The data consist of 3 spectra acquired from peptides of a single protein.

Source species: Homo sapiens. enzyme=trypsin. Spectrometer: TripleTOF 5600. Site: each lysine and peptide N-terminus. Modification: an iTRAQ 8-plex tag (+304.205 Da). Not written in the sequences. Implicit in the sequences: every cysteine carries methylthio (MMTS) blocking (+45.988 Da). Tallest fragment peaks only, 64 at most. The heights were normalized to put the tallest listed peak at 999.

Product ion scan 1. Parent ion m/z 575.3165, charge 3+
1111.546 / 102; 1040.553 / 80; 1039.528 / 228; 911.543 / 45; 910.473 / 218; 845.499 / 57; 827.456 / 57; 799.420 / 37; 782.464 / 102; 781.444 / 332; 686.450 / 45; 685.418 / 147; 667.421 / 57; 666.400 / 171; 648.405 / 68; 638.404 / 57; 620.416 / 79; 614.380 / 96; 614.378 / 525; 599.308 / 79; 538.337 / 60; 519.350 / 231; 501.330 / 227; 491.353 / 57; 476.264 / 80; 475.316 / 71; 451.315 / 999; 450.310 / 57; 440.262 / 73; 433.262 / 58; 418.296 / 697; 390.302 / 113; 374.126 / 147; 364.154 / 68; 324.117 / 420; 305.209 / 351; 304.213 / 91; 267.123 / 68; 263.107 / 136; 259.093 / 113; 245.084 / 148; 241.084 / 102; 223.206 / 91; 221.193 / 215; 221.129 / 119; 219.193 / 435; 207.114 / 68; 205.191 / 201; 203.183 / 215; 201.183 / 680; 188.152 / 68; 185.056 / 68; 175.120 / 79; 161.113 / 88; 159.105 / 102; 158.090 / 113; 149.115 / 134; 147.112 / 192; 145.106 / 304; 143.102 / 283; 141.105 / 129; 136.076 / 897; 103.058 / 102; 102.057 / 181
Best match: LTFDEEAYK
Estimated confidence: very strong, 99%
Peak labels: 451.315 (y1), 136.076 (Imm-Y), 418.296 (b1), 305.209 (whole tag), 781.444 (b4), 519.350 (b2), 1039.528 (b6), 501.330 (b2-H2O), 910.473 (b5), 666.400 (b3), 685.418 (y3), 390.302 (a1), 614.380 (y2), 648.405 (b3-H2O), 491.353 (a2)

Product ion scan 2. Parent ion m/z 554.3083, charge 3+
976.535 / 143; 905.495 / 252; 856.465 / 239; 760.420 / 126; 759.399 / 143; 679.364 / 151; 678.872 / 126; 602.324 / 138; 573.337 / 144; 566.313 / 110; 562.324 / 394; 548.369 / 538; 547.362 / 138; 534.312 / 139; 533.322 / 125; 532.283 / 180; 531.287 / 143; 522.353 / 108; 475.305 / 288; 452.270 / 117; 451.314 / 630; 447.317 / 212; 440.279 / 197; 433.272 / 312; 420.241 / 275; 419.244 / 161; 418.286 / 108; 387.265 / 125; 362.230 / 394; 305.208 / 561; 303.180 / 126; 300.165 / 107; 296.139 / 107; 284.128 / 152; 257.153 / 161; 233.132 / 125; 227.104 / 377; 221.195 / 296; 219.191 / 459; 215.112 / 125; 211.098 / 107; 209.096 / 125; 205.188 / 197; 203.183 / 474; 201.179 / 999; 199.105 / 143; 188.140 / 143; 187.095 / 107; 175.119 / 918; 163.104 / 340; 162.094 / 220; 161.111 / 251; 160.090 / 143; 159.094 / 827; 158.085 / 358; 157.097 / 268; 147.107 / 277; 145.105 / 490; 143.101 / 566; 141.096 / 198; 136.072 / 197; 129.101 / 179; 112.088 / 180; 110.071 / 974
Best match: QESRPGEWLVR
Estimated confidence: strong, 95%
Peak labels: 175.119 (y1), 159.094 (Imm-W), 562.324 (b2), 433.272 (b1), 856.465 (y7), 112.088 (Imm-R-NH3), 534.312 (a2), 387.265 (y3)

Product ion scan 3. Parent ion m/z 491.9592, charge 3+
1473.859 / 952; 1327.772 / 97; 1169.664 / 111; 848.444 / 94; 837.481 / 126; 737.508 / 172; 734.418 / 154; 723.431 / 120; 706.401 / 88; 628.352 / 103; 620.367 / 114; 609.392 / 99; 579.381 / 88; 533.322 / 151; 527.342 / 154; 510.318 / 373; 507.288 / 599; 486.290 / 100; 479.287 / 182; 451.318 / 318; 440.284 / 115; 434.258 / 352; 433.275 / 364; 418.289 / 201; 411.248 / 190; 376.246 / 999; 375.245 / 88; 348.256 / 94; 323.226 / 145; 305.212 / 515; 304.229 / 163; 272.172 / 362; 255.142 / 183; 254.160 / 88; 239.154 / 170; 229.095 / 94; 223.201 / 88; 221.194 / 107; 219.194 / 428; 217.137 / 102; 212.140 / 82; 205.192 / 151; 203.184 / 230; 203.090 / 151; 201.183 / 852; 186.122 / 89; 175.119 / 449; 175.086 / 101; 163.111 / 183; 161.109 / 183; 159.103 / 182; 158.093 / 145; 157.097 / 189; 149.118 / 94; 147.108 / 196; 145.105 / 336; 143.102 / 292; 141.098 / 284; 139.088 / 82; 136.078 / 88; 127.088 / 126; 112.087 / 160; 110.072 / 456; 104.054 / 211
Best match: AMLNNVVRPR
Estimated confidence: very strong, 99%
Peak labels: 376.246 (b1), 1473.859 (p), 507.288 (b2), 305.212 (whole tag), 175.119 (y1), 510.318 (y4-NH3), 272.172 (y2), 104.054 (Imm-M), 411.248 (y3-NH3), 255.142 (y2-NH3), 479.287 (a2), 112.087 (Imm-R-NH3), 734.418 (b4), 527.342 (y4), 158.093 (y1-NH3), 837.481 (y7-NH3), 723.431 (y6-NH3), 620.367 (b3), 486.290 (p-NH3^3+), 609.392 (y5-NH3), 348.256 (a1), 848.444 (b5), 254.160 (y2-H2O)

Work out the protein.
Protein HTATIP2 (HTATIP2, Q9BUP3).

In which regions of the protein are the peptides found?
LTFDEEAYK (55-63), QESRPGEWLVR (175-185), AMLNNVVRPR (209-218).

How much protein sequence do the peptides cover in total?
Coverage by residue: 30 of 242 (12%).